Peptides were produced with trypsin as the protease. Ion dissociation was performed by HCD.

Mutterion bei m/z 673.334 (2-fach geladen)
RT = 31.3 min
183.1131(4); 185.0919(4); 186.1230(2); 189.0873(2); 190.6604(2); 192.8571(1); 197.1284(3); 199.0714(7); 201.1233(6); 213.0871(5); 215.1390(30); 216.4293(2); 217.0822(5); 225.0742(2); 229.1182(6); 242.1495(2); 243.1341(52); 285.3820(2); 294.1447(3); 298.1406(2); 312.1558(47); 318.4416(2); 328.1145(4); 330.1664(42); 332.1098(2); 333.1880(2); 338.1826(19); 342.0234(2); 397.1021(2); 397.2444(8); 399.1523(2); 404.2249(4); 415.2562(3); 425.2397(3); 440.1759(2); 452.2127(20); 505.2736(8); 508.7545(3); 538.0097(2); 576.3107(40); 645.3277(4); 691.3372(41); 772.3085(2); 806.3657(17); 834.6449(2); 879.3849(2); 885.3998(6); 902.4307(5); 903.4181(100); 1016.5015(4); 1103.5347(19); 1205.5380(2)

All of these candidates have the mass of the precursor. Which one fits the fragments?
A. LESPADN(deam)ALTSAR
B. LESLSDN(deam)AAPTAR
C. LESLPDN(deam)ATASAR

C, sequence LESLPDN(deam)ATASAR.

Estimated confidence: high, 99%
Peak annotations: y3 at 333.1880 | y4 at 404.2249 | y5 at 505.2736 | y6 at 576.3107 | y7 at 691.3372 | y8 at 806.3657 | y9 at 903.4181 | y9++ at 452.2127 | y10 at 1016.5015 | y10++ at 508.7545 | y11 at 1103.5347 | b2 at 243.1341 | b3 at 330.1664 | y9-H2O at 885.3998 | b3-H2O at 312.1558 | b4-H2O at 425.2397 | a2 at 215.1390 | int SL-H2O at 183.1131 | int PD-CO at 185.0919 | int ES-CO at 189.0873 | int ES-H2O at 199.0714 | int SL at 201.1233 | int PD at 213.0871 | int ES at 217.0822 | int PDN(deam) at 328.1145 | int PDN(deam)A at 399.1523